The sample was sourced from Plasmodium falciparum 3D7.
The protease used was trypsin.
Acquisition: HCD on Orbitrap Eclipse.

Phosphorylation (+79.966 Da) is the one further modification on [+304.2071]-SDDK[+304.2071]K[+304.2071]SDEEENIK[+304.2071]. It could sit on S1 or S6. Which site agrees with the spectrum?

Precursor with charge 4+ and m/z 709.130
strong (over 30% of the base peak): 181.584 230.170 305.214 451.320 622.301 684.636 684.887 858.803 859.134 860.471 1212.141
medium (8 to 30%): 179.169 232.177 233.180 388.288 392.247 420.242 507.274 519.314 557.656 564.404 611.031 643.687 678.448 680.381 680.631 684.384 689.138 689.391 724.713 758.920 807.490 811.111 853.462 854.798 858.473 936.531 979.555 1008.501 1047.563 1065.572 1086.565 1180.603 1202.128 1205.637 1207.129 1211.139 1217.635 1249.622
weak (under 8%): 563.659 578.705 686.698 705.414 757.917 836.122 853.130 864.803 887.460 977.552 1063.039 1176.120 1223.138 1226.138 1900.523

Evidence: b1 at 392.247, b2 at 507.274 and b3 at 622.301. Fits S6. Does not fit S1. The site turns out to be S6: [+304.2071]-SDDK[+304.2071]K[+304.2071]S[+79.9663]DEEENIK[+304.2071].

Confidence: 99%
Interpreted peaks:
* 451.320 = y1
* 564.404 = y2
* 678.448 = y3
* 807.490 = y4
* 936.531 = y5
* 1065.572 = y6
* 1180.603 = y7
* 392.247 = b1
* 507.274 = b2
* 622.301 = b3
* 1047.563 = y6-H2O
* 1249.622 = y8-H3PO4
* 1086.565 = b11-H3PO4^2+
* 684.636 = precursor-H3PO4^4+
* 305.214 = whole tag
* 684.887 = precursor-H3PO4^4+ isotope